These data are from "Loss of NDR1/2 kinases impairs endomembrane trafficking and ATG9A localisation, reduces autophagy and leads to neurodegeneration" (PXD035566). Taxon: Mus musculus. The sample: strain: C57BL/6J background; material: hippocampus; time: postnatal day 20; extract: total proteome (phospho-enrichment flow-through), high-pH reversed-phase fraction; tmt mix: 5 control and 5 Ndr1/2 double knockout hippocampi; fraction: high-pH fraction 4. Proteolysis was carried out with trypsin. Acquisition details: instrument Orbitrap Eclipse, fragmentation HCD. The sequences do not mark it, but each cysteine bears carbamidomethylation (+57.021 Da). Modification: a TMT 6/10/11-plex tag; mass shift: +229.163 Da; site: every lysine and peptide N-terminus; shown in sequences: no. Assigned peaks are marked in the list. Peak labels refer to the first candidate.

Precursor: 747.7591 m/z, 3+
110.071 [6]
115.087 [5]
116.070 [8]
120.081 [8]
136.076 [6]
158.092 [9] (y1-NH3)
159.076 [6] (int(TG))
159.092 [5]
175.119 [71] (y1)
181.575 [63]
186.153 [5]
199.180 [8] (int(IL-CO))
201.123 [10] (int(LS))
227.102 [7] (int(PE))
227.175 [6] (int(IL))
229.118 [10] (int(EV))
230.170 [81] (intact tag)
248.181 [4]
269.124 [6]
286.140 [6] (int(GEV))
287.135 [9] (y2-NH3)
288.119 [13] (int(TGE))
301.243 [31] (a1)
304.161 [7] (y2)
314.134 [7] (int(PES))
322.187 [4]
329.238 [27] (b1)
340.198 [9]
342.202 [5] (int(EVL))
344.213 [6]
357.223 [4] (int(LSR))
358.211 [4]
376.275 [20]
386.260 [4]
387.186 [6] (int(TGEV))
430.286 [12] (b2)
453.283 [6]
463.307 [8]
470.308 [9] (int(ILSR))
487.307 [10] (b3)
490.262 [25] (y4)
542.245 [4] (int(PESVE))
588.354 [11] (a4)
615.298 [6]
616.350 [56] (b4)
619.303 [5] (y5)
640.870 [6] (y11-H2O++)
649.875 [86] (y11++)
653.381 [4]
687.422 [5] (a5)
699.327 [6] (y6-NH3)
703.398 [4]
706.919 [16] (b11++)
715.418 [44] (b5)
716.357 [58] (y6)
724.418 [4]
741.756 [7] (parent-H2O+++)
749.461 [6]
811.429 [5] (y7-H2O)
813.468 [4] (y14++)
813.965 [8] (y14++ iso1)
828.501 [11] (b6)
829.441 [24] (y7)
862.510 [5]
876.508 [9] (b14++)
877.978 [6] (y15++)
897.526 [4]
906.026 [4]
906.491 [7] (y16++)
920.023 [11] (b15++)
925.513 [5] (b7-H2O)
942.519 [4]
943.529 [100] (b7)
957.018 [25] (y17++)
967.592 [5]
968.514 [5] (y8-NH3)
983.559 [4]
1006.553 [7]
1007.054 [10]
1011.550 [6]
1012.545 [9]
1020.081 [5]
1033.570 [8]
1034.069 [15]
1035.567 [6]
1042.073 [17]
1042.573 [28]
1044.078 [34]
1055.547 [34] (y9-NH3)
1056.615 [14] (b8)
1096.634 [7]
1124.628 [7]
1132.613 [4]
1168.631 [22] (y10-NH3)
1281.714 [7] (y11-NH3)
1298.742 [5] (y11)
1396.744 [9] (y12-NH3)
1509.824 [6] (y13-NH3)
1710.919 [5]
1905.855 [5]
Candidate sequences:
1. VTGEVLDILSRLPESVER | near certain
Modified residues: only the fixed ones; Intensity explained: 71%; Neutral mass: 2240.255 Da; Residues the ladder does not order: L9-R11